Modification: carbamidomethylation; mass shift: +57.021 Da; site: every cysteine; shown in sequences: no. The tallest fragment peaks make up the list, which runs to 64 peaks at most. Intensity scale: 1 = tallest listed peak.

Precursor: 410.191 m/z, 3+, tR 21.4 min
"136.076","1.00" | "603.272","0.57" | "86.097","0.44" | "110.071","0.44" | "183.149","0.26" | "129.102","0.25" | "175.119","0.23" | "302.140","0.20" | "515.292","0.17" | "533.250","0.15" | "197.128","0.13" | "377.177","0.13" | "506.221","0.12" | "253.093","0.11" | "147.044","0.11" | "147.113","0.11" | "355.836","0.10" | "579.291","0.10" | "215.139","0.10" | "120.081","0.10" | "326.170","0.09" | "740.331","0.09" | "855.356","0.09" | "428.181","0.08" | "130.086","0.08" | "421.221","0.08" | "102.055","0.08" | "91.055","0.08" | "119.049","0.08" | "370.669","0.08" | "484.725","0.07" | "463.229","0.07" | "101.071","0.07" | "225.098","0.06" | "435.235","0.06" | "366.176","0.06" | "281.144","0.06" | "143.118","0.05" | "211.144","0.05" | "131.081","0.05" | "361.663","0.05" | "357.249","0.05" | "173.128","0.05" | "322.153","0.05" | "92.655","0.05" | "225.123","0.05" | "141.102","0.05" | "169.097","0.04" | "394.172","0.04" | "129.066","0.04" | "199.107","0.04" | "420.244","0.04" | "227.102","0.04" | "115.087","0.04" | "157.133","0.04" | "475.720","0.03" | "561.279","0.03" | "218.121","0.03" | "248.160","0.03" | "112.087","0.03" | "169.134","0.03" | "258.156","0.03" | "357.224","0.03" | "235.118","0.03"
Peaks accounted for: y1 (175.119); y3 (377.177); y4 (506.221); y5 (603.272); y5++ (302.140); y6 (740.331); y6++ (370.669); y7 (855.356); y7++ (428.181); y8++ (484.725); y9++ (533.250); y9+++ (355.836); y6-H2O++ (361.663); y8-H2O++ (475.720); internal PI-CO (183.149); internal PE-CO (199.107); internal PI (211.144); internal DH-CO (225.098); internal PE (227.102); internal HP (235.118); internal DH (253.093); internal PID (326.170); internal IDH (366.176); internal PIDH (463.229); L/I immonium (86.097); E immonium (102.055); H immonium (110.071); R-NH3 immonium (112.087); Y immonium (136.076)
Interpretation: YPIDHPESDR [0.99]
Modifications: none | Formula: C53H77N15O19 | Share of listed intensity explained: 67% | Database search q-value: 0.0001 | Neutral mass: 1227.551 Da | Order taken from the database: S8-D9

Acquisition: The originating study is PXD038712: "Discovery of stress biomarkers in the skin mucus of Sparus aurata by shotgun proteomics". The sample material stems from Sparus aurata. Digestion enzyme: trypsin. Run on Q Exactive.